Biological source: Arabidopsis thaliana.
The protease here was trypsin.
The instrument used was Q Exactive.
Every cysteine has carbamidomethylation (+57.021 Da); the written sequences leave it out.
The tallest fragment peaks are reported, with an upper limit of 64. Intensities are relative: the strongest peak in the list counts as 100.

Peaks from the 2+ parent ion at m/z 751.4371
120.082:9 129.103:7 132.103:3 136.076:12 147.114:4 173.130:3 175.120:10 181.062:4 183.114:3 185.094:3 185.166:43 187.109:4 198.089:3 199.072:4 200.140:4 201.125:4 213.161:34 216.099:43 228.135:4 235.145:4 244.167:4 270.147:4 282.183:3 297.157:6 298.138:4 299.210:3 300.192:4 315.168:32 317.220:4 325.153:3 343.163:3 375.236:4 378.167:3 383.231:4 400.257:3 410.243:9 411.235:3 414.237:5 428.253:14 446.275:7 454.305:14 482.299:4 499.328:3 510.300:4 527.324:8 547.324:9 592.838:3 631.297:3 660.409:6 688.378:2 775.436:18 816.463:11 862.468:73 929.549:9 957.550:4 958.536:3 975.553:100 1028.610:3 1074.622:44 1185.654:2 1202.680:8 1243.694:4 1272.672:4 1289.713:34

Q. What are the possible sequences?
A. LVSQVISS(+27.99)LTASLR
Match confidence: 0.90
Runners-up: none

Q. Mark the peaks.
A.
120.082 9 none
129.103 7 none
132.103 3 none
136.076 12 none
147.114 4 none
173.130 3 int(IS-CO)
175.120 10 y1
181.062 4 none
183.114 3 int(IS-H2O)
185.094 3 none
185.166 43 a2
187.109 4 int(VS)
198.089 3 int(SQ-H2O)
199.072 4 none
200.140 4 int(QV-CO)
201.125 4 int(IS)
213.161 34 b2
216.099 43 int(SQ)
228.135 4 int(QV)
235.145 4 none
244.167 4 none
270.147 4 none
282.183 3 b3-H2O
297.157 6 int(VSQ-H2O)
298.138 4 none
299.210 3 none
300.192 4 b3
315.168 32 int(VSQ)
317.220 4 none
325.153 3 none
343.163 3 none
375.236 4 y3
378.167 3 none
383.231 4 none
400.257 3 a4
410.243 9 b4-H2O
411.235 3 none
414.237 5 int(VSQV)
428.253 14 b4
446.275 7 y4
454.305 14 none
482.299 4 none
499.328 3 a5
510.300 4 b5-NH3
527.324 8 b5
547.324 9 y5
592.838 3 y11-H2O^2
631.297 3 none
660.409 6 y6
688.378 2 none
775.436 18 y7
816.463 11 none
862.468 73 y8
929.549 9 none
957.550 4 y9-H2O
958.536 3 none
975.553 100 y9
1028.610 3 none
1074.622 44 y10
1185.654 2 y11-NH3
1202.680 8 y11
1243.694 4 none
1272.672 4 none
1289.713 34 y12

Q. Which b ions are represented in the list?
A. b2, b3, b4 and b5.

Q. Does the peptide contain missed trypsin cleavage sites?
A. No missed cleavages.